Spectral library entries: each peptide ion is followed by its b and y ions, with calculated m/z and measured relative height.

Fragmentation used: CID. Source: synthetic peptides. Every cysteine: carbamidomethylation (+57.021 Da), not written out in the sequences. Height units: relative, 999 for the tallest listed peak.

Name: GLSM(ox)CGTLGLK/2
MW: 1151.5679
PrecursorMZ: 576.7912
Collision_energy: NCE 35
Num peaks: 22
171.113 10 b2
258.145 20 b3
260.197 15 y2
266.179 1 y5^2+
317.218 106 y3
374.705 5 y7^2+
405.180 20 b4
430.302 51 y4
448.222 98 y8^2+
491.738 999 y9^2+
531.350 32 y5
548.280 35 y10^2+
565.211 51 b5
588.372 123 y6
622.232 10 b6
723.280 15 b7
748.402 252 y7
836.364 58 b8
893.386 18 b9
895.438 73 y8
982.470 154 y9
1006.470 86 b10

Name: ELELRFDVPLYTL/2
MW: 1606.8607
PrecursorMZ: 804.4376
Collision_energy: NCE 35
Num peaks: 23
233.150 1 y2
372.177 1 b3
394.719 2 b6^2+
485.261 1 b4
501.766 11 b8^2+
509.297 13 y4
562.311 4 y9^2+
606.350 999 y5
606.835 999 b10^2+
618.853 12 y10^2+
788.430 23 b6
820.445 14 y7
903.457 235 b7
967.513 51 y8
1002.525 812 b8
1099.578 33 b9
1123.615 32 y9
1212.662 539 b10
1236.699 26 y10
1365.741 15 y11
1375.726 468 b11
1476.773 4 b12
1478.825 1 y12

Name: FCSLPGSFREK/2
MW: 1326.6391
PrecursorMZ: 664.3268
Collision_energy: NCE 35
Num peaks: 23
276.155 10 y2
308.106 99 b2
362.193 17 y6^2+
395.138 91 b3
410.719 50 y7^2+
432.257 20 y3
467.261 24 y8^2+
508.222 81 b4
510.777 31 y9^2+
579.325 470 y4
590.793 114 y10^2+
591.274 83 b10^2+
605.275 24 b5
666.357 1 y5
723.378 54 y6
749.329 14 b7
820.431 999 y7
896.397 53 b8
933.515 48 y8
1020.547 136 y9
1052.498 20 b9
1180.578 32 y10
1181.541 38 b10

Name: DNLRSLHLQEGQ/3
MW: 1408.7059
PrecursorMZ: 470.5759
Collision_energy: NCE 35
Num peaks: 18
147.076 97 y1
204.098 64 y2
293.651 1 b5^2+
333.140 31 y3
461.199 2 y4
475.264 23 b8^2+
499.262 9 b4
590.825 37 y10^2+
603.815 747 b10^2+
632.326 999 b11^2+
647.847 4 y11^2+
699.378 37 b6
711.342 5 y6
824.426 1 y7
836.437 17 b7
911.458 1 y8
949.521 16 b8
1077.580 1 b9

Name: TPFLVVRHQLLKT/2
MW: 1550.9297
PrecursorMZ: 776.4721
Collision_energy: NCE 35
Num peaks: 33
248.160 26 y2
346.176 37 b3
361.245 24 y3
370.227 2 y6^2+
407.253 2 b7^2+
448.277 1 y7^2+
459.260 42 b4
474.329 30 y4
475.782 13 b8^2+
497.811 32 y8^2+
539.811 99 b9^2+
547.346 16 y9^2+
558.329 42 b5
596.353 271 b10^2+
602.387 43 y5
603.888 43 y10^2+
652.896 346 b11^2+
657.397 105 b6
677.422 78 y11^2+
716.943 999 b12^2+
725.948 157 y12^2+
739.446 51 y6
813.498 69 b7
895.547 67 y7
950.557 81 b8
994.616 100 y8
1078.616 91 b9
1093.684 59 y9
1191.700 115 b10
1206.768 21 y10
1304.784 129 b11
1353.837 12 y11
1450.889 1 y12

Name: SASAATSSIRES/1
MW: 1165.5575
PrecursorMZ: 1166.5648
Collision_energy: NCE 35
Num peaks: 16
388.183 14 b5
391.194 28 y3
489.230 20 b6
504.278 84 y4
576.262 20 b7
591.310 105 y5
663.294 13 b8
678.342 114 y6
776.378 19 b9
779.389 75 y7
850.427 84 y8
921.464 115 y9
932.480 706 b10
1008.496 151 y10
1061.522 999 b11
1079.533 920 y11

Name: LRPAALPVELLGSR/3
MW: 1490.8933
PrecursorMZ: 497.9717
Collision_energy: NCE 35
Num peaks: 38
160.090 2 y3^2+
175.119 38 y1
184.126 7 b3^2+
216.632 6 y4^2+
219.645 3 b4^2+
255.163 8 b5^2+
262.151 125 y2
270.192 21 b2
273.174 14 y5^2+
311.705 97 b6^2+
319.172 919 y3
337.695 48 y6^2+
360.232 147 b7^2+
367.245 153 b3
387.229 18 y7^2+
409.766 178 b8^2+
432.257 247 y4
435.756 654 y8^2+
438.282 20 b4
474.287 360 b9^2+
509.319 34 b5
527.816 31 y10^2+
530.829 833 b10^2+
545.341 134 y5
563.335 14 y11^2+
587.371 999 b11^2+
615.882 169 b12^2+
622.404 264 b6
659.398 84 b13^2+
674.383 127 y6
689.912 97 y13^2+
719.456 28 b7
773.452 32 y7
818.525 33 b8
870.504 53 y8
947.567 15 b9
1060.651 23 b10
1230.757 1 b12

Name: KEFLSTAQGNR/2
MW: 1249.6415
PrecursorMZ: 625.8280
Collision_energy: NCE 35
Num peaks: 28
175.119 1 y1
258.145 129 b2
289.162 20 y2
303.168 2 b5^2+
346.183 121 y3
353.692 9 b6^2+
367.183 7 y7^2+
389.211 8 b7^2+
405.213 98 b3
423.725 11 y8^2+
453.240 1 b8^2+
474.242 172 y4
497.259 16 y9^2+
518.297 259 b4
538.772 1 b10^2+
545.279 232 y5
561.781 47 y10^2+
605.329 85 b5
646.327 327 y6
706.377 54 b6
733.359 999 y7
777.414 73 b7
846.443 446 y8
905.473 95 b8
962.494 21 b9
993.511 993 y9
1076.537 47 b10
1122.554 753 y10

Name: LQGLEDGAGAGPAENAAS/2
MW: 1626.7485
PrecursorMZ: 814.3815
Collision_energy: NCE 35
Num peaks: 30
242.150 6 b2
248.124 22 y3
299.171 13 b3
362.167 36 y4
412.255 47 b4
491.210 28 y5
541.298 103 b5
562.247 8 y6
656.325 114 b6
659.299 191 y7
713.346 44 b7
716.321 841 y8
784.384 669 b8
787.358 127 y9
841.405 87 b9
844.380 710 y10
912.442 999 b10
915.417 43 y11
969.464 195 b11
972.438 99 y12
1066.516 8 b12
1087.465 143 y13
1137.553 101 b13
1216.508 50 y14
1266.596 177 b14
1329.592 8 y15
1380.639 144 b15
1386.613 12 y16
1451.676 57 b16
1522.713 3 b17

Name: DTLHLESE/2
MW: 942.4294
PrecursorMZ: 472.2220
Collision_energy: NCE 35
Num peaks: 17
148.060 151 y1
217.082 190 b2
235.092 613 y2
330.166 9 b3
355.179 23 b6^2+
364.135 24 y3
364.185 24 y6^2+
398.695 101 b7^2+
414.709 25 y7^2+
467.225 2 b4
477.219 28 y4
580.309 87 b5
614.278 80 y5
709.352 999 b6
727.362 152 y6
796.384 492 b7
828.410 2 y7